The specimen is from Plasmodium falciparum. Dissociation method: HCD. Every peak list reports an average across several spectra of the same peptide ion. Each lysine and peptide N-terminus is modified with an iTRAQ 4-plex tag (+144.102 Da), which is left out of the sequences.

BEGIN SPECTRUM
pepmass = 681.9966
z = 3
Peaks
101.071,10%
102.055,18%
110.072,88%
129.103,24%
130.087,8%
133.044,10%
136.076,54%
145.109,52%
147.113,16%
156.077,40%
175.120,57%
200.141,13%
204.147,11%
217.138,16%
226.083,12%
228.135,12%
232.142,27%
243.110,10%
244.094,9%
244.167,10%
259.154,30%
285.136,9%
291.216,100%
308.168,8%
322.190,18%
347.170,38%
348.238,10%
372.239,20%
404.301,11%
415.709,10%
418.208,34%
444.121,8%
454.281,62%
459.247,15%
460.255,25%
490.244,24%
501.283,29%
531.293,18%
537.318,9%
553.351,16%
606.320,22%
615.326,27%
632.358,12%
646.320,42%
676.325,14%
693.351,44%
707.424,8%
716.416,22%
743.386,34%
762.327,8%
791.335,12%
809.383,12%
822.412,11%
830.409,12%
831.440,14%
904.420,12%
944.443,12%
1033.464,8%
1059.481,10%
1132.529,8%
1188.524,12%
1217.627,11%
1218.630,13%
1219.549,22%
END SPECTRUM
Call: NLENQIEDNHSFHFR
Chance of being right: 0.99
Matched intensity: 37%
Annotated peaks:
  110.072 Imm-H
  175.120 y1
  145.109 cleaved tag
  693.351 y5
  743.386 b5
  259.154 b1
  501.283 b3
  615.326 b4
  606.320 y4
  372.239 b2
  322.190 y2
  102.055 Imm-E
  459.247 y3
  676.325 b10(2+)
  1188.524 y9
  830.409 y6
  101.071 Imm-Q
  1059.481 y8
  415.709 y6(2+)